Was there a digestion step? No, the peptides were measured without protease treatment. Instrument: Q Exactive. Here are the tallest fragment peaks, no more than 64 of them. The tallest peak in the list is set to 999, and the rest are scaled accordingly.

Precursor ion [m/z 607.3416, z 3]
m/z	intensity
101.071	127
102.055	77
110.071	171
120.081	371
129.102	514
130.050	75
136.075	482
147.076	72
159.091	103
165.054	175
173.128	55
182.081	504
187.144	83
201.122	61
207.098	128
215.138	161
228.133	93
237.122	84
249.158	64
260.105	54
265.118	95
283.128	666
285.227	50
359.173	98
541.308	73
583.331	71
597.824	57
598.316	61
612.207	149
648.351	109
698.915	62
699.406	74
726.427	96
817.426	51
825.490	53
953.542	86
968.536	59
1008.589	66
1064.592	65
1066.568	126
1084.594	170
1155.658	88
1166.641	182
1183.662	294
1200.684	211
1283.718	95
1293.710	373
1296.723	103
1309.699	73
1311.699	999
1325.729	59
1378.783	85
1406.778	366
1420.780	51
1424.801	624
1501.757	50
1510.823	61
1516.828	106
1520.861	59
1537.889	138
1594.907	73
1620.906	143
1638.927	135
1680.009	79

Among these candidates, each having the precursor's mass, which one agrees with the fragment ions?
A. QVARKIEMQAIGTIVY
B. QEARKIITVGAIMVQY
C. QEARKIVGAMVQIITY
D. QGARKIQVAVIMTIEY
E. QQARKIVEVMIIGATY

Option C: QEARKIVGAMVQIITY.

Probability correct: 99%
Matched peaks:
182.081 y1
283.128 y2
726.427 b6
825.490 b7
953.542 b9
1084.594 b10
1183.662 b11
1311.699 b12
1424.801 b13
1537.889 b14
1638.927 b15
265.118 y2-H2O
1066.568 b10-H2O
1166.641 b11-NH3
583.331 b11-H2O²⁺
1293.710 b12-H2O
1406.778 b13-H2O
1520.861 b14-NH3
1620.906 b15-H2O
101.071 a1
1155.658 a11
1283.718 a12
187.144 internal-IT-CO
215.138 internal-IT
228.133 internal-VQ
260.105 internal-GAM
359.173 internal-MVQ
102.055 E immonium
136.075 Y immonium